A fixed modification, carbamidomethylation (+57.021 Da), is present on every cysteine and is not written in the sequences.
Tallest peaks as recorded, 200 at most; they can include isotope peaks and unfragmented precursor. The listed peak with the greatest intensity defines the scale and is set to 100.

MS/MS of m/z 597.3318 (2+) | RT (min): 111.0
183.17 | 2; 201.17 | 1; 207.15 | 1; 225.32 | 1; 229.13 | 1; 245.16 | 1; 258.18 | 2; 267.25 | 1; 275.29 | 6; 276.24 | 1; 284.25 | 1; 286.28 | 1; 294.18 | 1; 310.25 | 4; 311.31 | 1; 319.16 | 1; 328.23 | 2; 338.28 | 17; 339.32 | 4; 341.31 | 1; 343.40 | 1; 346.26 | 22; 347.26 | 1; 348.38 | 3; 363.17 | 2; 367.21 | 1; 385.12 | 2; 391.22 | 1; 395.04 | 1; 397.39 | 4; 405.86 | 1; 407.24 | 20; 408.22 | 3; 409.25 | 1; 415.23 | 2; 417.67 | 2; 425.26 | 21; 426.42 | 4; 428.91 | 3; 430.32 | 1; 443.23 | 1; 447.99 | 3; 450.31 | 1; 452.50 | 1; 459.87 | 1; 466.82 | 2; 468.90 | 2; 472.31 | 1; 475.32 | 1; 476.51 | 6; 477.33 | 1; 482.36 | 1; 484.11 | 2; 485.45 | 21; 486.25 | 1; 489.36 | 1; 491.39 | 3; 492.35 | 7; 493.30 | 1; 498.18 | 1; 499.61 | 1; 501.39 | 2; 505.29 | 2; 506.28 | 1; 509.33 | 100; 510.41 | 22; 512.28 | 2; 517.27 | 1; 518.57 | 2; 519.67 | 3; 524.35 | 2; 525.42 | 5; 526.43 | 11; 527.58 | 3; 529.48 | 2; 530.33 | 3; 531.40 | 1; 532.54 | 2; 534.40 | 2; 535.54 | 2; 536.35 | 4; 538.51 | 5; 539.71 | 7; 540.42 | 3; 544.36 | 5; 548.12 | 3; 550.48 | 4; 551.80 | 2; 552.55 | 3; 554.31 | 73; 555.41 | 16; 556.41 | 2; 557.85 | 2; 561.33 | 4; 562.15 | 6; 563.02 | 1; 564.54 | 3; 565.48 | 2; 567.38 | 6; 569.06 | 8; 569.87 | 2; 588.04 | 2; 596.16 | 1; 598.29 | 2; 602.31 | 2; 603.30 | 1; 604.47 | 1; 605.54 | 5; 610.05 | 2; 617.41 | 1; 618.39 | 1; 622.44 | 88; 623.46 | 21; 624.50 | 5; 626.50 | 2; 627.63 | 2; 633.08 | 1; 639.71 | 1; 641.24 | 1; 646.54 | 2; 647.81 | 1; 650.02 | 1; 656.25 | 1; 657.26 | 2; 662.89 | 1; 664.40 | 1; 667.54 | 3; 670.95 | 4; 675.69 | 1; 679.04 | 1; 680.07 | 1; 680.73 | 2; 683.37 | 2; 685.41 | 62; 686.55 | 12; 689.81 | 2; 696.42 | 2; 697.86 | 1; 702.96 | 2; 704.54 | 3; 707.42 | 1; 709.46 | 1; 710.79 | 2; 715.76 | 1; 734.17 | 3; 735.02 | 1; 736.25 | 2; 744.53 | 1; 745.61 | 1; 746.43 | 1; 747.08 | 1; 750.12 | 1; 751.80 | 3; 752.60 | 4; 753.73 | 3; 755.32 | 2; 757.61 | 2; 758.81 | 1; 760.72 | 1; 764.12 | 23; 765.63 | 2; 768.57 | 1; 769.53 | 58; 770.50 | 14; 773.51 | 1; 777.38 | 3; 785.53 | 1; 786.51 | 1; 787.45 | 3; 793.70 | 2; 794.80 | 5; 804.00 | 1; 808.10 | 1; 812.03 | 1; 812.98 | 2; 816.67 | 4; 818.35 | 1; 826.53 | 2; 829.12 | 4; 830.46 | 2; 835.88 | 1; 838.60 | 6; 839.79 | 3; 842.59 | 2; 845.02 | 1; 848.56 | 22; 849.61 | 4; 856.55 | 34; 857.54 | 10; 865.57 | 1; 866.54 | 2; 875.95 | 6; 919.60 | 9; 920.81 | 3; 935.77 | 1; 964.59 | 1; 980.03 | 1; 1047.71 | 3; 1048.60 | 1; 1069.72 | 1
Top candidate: [Gln->pyro-Glu]-QILSFLYAQK
Posterior probability: 0.99
Elemental formula: C58H88N12O15; Monoisotopic mass: 1192.6492 Da; Intensity explained: 66%; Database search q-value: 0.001; Protein: Large ribosomal subunit protein bL17 (rplQ, Q601I8)
Annotated peaks:
275.29	y2 +QK
346.26	y3 +A
509.33	y4 +Y
622.44	y5 +L
769.53	y6 +F
856.55	y7 +S
485.45	y8^2 +L
338.28	b3 +[Gln->pyro-Glu]-QIL
425.26	b4 +S
685.41	b6 +FL
848.56	b7 +Y
919.60	b8 +A
1047.71	b9 +Q
492.35	y4-17
838.60	y7-18
407.24	b4-18
554.31	b5-18
667.54	b6-18
830.46	b7-18
310.25	a3
397.39	a4
544.36	a5
426.42	b4 M+1
493.30	y4-17 M+1
510.41	y4 M+1
555.41	b5-18 M+1
623.46	y5 M+1
686.55	b6 M+1
770.50	y6 M+1
839.79	y7-18 M+1
849.61	b7 M+1
857.54	y7 M+1
1048.60	b9 M+1

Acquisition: The study's record names Mesomycoplasma hyopneumoniae 232 and Mycoplasma feriruminatoris. Recorded for this sample: strain: 232; material: cells; medium: Hayflick medium without glucose with 0.5% sodium pyruvate; time: 48 h growth. Cleavage enzyme: trypsin. The instrument in this experiment was LTQ Orbitrap Velos; ions were fragmented by CID. Fragment m/z values are accurate only to about 0.5.